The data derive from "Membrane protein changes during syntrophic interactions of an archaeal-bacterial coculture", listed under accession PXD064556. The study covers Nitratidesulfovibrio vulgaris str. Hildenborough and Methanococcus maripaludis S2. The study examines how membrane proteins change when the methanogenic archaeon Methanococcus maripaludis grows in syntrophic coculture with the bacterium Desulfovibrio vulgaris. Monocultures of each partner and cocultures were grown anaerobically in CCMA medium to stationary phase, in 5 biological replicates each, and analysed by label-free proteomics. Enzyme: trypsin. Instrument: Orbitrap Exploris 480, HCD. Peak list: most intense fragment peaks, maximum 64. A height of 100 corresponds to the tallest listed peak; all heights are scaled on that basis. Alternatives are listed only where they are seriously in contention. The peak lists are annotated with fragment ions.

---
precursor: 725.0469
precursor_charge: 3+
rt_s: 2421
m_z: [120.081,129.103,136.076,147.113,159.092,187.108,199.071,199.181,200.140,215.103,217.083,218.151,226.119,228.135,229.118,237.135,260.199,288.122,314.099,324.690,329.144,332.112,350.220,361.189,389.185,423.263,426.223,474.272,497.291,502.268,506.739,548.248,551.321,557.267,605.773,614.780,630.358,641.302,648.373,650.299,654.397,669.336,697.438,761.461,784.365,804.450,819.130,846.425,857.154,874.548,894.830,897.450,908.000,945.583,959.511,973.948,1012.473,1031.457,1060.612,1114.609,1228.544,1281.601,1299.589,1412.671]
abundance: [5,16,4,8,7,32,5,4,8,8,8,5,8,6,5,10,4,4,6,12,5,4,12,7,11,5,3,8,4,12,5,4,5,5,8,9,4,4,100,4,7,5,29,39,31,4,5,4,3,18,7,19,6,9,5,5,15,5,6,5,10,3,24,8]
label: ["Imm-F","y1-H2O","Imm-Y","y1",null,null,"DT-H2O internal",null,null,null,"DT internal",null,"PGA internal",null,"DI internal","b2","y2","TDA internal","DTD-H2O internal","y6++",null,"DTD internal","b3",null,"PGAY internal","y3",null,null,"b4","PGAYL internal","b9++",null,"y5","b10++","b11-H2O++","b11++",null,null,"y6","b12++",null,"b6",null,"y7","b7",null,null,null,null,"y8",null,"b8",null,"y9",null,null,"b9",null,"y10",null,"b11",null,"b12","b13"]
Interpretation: VHLFGDDIDTDAIIPGAYLK 99%
Formula: C100H153N23O31 | Theoretical neutral mass: 2172.1103 Da | Precursor mass error: +3.9 ppm